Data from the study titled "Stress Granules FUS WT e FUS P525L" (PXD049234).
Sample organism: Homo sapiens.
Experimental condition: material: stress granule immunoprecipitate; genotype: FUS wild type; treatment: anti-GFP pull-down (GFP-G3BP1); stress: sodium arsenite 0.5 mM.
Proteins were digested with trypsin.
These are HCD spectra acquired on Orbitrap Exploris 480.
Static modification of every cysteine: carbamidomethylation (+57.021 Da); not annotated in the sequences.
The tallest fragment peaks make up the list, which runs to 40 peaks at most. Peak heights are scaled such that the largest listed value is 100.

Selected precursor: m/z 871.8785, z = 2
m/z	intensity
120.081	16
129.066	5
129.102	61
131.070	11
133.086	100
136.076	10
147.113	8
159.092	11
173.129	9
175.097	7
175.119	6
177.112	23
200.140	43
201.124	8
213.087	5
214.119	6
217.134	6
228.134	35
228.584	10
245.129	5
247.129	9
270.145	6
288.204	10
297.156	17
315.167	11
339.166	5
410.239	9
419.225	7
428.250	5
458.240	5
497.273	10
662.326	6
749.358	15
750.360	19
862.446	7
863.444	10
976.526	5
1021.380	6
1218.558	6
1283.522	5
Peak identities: 247.129 (y2), 1283.522 (b12), 1021.380 (b10-H2O), 120.081 (immonium F)
Suggested sequence: SSQQDSGFDSPFVNLD (60%)
Neutral mass: 1741.742 Da